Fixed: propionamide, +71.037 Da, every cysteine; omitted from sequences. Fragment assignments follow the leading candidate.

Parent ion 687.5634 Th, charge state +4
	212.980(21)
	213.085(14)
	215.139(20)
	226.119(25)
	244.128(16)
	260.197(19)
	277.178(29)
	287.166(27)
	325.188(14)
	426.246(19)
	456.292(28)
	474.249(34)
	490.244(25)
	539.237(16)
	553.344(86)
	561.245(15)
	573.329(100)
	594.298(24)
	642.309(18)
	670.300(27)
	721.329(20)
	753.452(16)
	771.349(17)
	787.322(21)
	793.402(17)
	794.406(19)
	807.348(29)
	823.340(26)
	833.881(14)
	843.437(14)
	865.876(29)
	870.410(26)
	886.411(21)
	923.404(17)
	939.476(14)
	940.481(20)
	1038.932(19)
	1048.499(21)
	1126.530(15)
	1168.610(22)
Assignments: 260.197 y2, 573.329 y5, 287.166 y5^2, 721.329 b6, 670.300 b11^2, 539.237 b13^3, 865.876 b14^2
Suggested sequence: YRDSAQKDDM(ox)IFEDCGNVPSELK - 90%
Modified residues: oxidation on M10
Formula: C115H179N31O43S2
Monoisotopic mass: 2746.2214 Da
Precursor error: +1.1 ppm
Intensity explained: 24%
Backbone bonds with an ion: 6 of 22
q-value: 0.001
From protein: Sodium/potassium-transporting ATPase subunit beta (ATP1B1, G3MWR4)
Residues the ladder does not order: Y1-Q6, K7-I11, F12-E13, C15-V18, P19-E21, L22-K23

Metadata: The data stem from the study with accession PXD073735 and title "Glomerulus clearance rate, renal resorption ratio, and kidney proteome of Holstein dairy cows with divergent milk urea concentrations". Sample species: Bos taurus. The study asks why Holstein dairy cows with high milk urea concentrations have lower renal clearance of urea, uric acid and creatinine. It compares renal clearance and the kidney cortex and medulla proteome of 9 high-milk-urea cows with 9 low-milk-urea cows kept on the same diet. Sample conditions: strain: German Holstein; material: kidney cortex and medulla; medium: total mixed ration, 15% crude protein. Enzymatic digestion was performed using trypsin. Data were collected on Q Exactive HF.